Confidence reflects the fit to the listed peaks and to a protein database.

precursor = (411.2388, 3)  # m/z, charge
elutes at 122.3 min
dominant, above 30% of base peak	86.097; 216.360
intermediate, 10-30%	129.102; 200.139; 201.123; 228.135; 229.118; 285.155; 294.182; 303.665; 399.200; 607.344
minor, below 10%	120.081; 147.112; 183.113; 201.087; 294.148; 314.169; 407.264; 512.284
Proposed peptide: NLGNIIAEIFK (prob. 0.99)
PTMs: none | Mass error: -2.1 ppm | Bonds covered: 8 of 10 | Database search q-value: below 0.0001 | Source protein: DNA-directed RNA polymerase subunit beta' (rpoC, Q8DS47) | Taxon: Streptococcus mutans | Residues whose order the peaks leave open: N1-L2, A7-E8
Peak identities: L/I immonium (86.097) | F immonium (120.081) | y1-18 (129.102) | y1 (147.112) | a2 (200.139) | int(AE) (201.087) | b2 (228.135) | b3 (285.155) | y2 (294.182) | int(IAE) (314.169) | b4 (399.200) | y3 (407.264) | b5 (512.284) | y5 (607.344)

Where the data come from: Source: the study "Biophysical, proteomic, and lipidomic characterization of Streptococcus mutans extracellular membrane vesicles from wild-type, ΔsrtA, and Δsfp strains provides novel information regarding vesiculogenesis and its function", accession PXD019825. The analysed material came from Streptococcus mutans serotype C. The sample: material: cytoplasmic membrane; medium: Terleckyj defined medium; genotype: wild type. Cleavage enzyme: trypsin. Measurements were performed with Q Exactive HF as the instrument.